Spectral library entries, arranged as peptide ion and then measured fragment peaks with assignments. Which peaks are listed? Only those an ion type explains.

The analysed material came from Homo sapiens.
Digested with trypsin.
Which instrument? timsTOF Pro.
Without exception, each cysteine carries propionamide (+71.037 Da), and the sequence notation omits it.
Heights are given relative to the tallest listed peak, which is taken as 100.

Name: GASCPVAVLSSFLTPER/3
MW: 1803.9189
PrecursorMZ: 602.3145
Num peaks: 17
268.16 17 internal PVA
384.20 30 y3-NH3
401.22 51 y3
442.21 13 internal CPVA
458.21 14 internal SCPV
485.23 20 y4-NH3
502.26 50 y4
586.26 22 b6
615.35 98 y5
657.30 44 b7
728.38 19 a8
756.37 29 b8
762.42 50 y6
849.44 38 y7
936.48 100 y8
1025.51 19 b11-H2O
1049.56 43 y9
Match confidence: confident

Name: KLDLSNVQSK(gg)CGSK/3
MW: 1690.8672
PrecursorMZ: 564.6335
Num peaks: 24
385.73 9 b7++
442.30 7 a4
452.29 6 b4-H2O
452.72 8 y7-H2O++
461.72 7 y7++
465.21 52 y4
470.30 40 b4
504.23 10 internal SK(gg)C
511.26 9 y8++
529.33 13 a5
557.33 11 b5
653.36 8 b6-H2O
654.35 64 b6-NH3
659.34 7 y11-H2O++
671.37 98 b6
707.35 45 y5
742.45 9 a7
770.44 46 b7
776.37 9 y6-H2O
782.40 10 y13++
794.38 100 y6
904.43 16 y7-H2O
905.43 26 y7-NH3
922.44 57 y7
Match confidence: fairly confident

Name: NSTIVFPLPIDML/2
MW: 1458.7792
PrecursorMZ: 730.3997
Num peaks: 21
275.14 7 a3
285.12 14 b3-H2O
286.10 7 b3-NH3
303.13 41 b3
326.17 55 internal PID
398.20 26 b4-H2O
399.19 21 b4-NH3
401.24 9 internal STIV
416.22 28 b4
457.21 19 internal PIDM
515.28 27 b5
588.30 100 y5
644.35 12 b6-H2O
662.35 26 b6
667.35 11 internal PLPIDM
683.37 30 y6-H2O
759.40 13 b7
798.44 50 y7
872.49 7 b8
945.51 51 y8
1044.58 8 y9
Match confidence: confident

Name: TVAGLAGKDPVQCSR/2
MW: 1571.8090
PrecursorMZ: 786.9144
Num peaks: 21
325.19 17 internal PVQ
424.25 20 b5-H2O
442.27 12 b5
495.30 7 b6-H2O
513.30 17 b6
569.32 7 b12++
570.32 8 b7
651.34 19 y12++
686.85 66 y13++
687.36 81 y13++ isotope
743.35 8 y6-NH3
760.38 100 y6
777.91 11 precursor-H2O++
813.44 58 b9
875.41 47 y7
1003.50 7 y8
1009.56 18 b11
1060.52 46 y9
1131.56 55 y10
1244.64 7 y11
1372.69 10 y13
Match confidence: confident